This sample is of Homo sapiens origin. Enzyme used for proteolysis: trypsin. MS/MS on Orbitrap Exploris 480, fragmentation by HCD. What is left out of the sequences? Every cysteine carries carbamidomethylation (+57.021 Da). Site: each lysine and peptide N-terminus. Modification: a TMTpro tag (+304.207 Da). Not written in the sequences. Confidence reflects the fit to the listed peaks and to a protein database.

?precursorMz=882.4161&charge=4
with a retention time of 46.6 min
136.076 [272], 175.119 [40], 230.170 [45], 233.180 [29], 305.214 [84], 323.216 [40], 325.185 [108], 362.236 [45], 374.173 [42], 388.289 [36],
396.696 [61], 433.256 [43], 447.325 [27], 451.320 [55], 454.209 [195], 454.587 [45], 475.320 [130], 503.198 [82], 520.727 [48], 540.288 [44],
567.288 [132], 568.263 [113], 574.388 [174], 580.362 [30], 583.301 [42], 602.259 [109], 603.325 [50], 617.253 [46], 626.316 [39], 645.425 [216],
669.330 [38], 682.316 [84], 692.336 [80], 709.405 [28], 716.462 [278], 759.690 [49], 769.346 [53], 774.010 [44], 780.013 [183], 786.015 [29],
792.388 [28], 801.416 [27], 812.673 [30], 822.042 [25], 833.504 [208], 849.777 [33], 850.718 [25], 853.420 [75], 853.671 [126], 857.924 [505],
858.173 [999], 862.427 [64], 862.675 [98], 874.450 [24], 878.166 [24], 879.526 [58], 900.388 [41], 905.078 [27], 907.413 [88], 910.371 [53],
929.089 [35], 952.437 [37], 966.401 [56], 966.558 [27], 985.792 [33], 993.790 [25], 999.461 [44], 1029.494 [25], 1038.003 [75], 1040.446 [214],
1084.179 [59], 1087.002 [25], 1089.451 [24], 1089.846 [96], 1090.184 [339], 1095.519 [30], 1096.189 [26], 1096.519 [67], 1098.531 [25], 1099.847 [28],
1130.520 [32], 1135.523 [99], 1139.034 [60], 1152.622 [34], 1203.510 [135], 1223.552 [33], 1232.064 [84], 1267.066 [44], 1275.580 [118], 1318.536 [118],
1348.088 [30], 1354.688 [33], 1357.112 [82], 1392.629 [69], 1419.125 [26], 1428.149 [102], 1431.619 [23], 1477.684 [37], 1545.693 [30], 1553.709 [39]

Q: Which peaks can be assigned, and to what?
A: 451.320 -> y1 +K, 580.362 -> y2 +E, 709.405 -> y3 +E, 433.256 -> y4 2+ +R, 603.325 -> y8 2+, 454.587 -> y9 3+ +R, 540.288 -> y11 3+ +QE, 874.450 -> y12 2+ +E, 583.301 -> y12 3+, 626.316 -> y13 3+ +E, 669.330 -> y14 3+ +E, 362.236 -> b1 +G, 475.320 -> b2 +L, 574.388 -> b3 +V, 645.425 -> b4 +A, 716.462 -> b5 +A, 879.526 -> b6 +Y, 966.558 -> b7 +S, 1152.622 -> b9 +GE, 1354.688 -> b11 +SD, 1267.066 -> b21 2+, 801.416 -> y11-NH3 2+, 1038.003 -> y15-H3PO4 2+, 1095.519 -> y16-H3PO4 2+, 1139.034 -> y17-H3PO4 2+, 1232.064 -> y19-H3PO4 2+, 1275.580 -> y20-H3PO4 2+, 1357.112 -> y21-H3PO4 2+, 1392.629 -> y22-H3PO4 2+, 1428.149 -> y23-H3PO4 2+, 1477.684 -> y24-H3PO4 2+, 447.325 -> a2, 857.924 -> precursor-H3PO4 4+, 878.166 -> precursor-NH3 4+, 136.076 -> imm(Y), 305.214 -> whole tag, 858.173 -> precursor-H3PO4 4+ isotope

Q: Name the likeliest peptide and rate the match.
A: GLVAAYSGESDS[Phospho]EEEQERGGPEREEK
Estimated probability: 98%

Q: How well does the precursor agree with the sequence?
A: Calculated m/z: 882.4171; error: -1.2 ppm.

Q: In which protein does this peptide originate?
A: RNA-binding protein 10 (RBM10, P98175), residues 727 to 752.

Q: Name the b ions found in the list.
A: b1, b2, b3, b4, b5, b6, b7, b9, b11 and b21.

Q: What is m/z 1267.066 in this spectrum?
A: Peak m/z 1267.066 -> b21 2+: the first 21 residues (GLVAAYSGESDSEEEQERGGP), charge 2+.